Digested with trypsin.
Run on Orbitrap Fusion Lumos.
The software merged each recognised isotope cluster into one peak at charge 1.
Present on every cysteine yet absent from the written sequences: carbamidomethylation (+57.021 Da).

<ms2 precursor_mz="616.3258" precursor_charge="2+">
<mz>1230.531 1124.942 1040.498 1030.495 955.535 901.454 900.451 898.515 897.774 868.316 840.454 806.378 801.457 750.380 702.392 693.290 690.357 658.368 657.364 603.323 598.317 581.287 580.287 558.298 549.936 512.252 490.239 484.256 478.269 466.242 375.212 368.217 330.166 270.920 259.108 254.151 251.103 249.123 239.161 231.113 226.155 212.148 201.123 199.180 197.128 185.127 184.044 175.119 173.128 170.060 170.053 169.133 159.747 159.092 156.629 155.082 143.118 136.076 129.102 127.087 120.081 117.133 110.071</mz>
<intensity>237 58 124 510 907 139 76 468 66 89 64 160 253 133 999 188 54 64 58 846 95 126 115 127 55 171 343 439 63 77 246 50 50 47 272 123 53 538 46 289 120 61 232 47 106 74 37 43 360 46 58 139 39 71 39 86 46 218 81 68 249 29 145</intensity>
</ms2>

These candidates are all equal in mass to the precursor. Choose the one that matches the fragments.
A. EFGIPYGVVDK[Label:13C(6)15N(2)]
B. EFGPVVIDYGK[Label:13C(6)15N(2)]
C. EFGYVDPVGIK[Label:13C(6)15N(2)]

Choice B (EFGPVVIDYGK[Label:13C(6)15N(2)]).

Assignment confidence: 0.99
Matched peaks:
212.15 y2
375.21 y3
490.24 y4
603.32 y5
702.39 y6
801.46 y7
898.52 y8
955.54 y9
478.27 y9++
259.11 b2-H2O
512.25 b5-H2O
249.12 a2
127.09 int. GP-CO
155.08 int. GP
169.13 int. PV-CO
197.13 int. PV
254.15 int. GPV
120.08 immonium F
136.08 immonium Y